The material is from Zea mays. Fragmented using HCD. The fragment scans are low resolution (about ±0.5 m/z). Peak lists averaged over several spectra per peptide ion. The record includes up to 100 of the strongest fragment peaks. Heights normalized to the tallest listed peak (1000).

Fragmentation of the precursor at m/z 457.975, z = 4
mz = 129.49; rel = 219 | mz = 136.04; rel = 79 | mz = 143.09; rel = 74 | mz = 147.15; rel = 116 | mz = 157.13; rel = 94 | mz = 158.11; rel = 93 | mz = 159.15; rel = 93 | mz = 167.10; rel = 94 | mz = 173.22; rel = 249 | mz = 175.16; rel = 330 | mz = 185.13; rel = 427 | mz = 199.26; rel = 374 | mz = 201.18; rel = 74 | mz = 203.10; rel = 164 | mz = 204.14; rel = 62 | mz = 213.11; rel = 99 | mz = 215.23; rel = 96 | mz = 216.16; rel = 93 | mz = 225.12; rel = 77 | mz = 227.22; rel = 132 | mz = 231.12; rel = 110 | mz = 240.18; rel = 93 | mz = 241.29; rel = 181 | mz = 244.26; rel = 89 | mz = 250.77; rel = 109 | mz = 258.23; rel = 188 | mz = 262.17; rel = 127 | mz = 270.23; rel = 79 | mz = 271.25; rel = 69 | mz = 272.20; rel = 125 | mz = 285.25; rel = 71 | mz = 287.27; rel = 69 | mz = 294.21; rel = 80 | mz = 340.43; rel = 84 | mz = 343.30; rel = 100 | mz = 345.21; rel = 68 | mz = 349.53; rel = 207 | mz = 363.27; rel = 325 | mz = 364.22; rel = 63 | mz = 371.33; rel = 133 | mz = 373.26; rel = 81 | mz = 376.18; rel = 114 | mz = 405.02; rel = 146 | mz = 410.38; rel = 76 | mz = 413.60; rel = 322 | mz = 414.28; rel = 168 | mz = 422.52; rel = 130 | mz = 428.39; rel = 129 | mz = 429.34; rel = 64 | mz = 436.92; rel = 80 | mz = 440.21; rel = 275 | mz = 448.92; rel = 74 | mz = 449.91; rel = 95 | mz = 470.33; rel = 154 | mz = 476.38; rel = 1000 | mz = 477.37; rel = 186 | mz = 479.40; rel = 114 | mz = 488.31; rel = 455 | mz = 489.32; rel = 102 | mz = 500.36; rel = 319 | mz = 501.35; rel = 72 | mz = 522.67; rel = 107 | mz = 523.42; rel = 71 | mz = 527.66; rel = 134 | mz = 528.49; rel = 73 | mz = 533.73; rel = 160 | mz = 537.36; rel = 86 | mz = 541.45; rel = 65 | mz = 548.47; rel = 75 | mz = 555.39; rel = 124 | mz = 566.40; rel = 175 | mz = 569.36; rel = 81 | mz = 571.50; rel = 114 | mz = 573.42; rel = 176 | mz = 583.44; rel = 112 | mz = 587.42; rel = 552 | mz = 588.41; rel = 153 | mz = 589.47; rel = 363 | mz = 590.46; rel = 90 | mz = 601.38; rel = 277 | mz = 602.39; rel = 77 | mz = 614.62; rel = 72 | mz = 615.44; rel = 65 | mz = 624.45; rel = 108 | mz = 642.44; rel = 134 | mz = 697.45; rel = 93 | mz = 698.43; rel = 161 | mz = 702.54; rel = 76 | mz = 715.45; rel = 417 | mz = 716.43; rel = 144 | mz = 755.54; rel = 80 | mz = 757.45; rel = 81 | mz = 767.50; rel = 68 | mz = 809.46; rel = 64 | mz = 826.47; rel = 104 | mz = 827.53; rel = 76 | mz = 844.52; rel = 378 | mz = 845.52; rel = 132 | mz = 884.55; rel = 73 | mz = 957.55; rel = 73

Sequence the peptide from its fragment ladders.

Precursor record: m/z 457.975 | charge 4+ | neutral mass 1827.871 Da.

y ladder from the C-terminus, baseline water + proton = 19.018:
y1 175.16: +156.14 = R
y2 262.17: +87.01 = S
y3 363.27: +101.10 = T
y4 500.36: +137.09 = H
y5 587.42: +87.06 = S
y6 715.45: +128.03 = K/Q
y7 844.52: +129.07 = E
y8 957.55: +113.03 = L/I
From the end of the y ladder to the whole peptide (MH+): 871.33 = a gap (residues unknown)

With a proton (1.007) as the starting point, the b ladder from the N-terminus reads:
b2 231.12: +230.11 = maybe D + D, or E + T, or M + V; order not shown
b4 488.31: +257.19 = maybe A + W, or E + K/Q, or R + T; order not shown
b5 601.38: +113.07 = L/I
b6 698.43: +97.05 = P

b 698.43 plus y 957.55 differs from the neutral mass plus two protons by 173.91 = maybe A + C, or S + S; order not shown

These singly charged ions give only part of the sequence: {230.11}{257.19}LP{173.91}LE(K/Q)SHTSR. L is written for L/I.

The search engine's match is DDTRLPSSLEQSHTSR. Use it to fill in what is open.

The gap of 230.11 is DD, calculated 230.054.
The gap of 257.19 is TR, calculated 257.149.
The gap of 173.91 is SS, calculated 174.064.
Peptide mass: 1827.871 Da (calculated).

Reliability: 99%
Explained peaks: 175.16 y1 | 262.17 y2 | 363.27 y3 | 500.36 y4 | 250.77 y4²⁺ | 587.42 y5 | 294.21 y5²⁺ | 715.45 y6 | 844.52 y7 | 957.55 y8 | 479.40 y8²⁺ | 566.40 y10²⁺ | 231.12 b2 | 488.31 b4 | 601.38 b5 | 698.43 b6 | 436.92 b8²⁺ | 244.26 y2-H2O | 345.21 y3-H2O | 569.36 y5-H2O | 697.45 y6-H2O | 826.47 y7-H2O | 213.11 b2-H2O | 767.50 b7-H2O | 573.42 a5 | 757.45 a7 | 470.33 b4-H2O or y8-H2O²⁺ | 364.22 y3 13C | 489.32 b4 13C | 501.35 y4 13C | 588.41 y5 13C | 602.39 b5 13C | 716.43 y6 13C | 845.52 y7 13C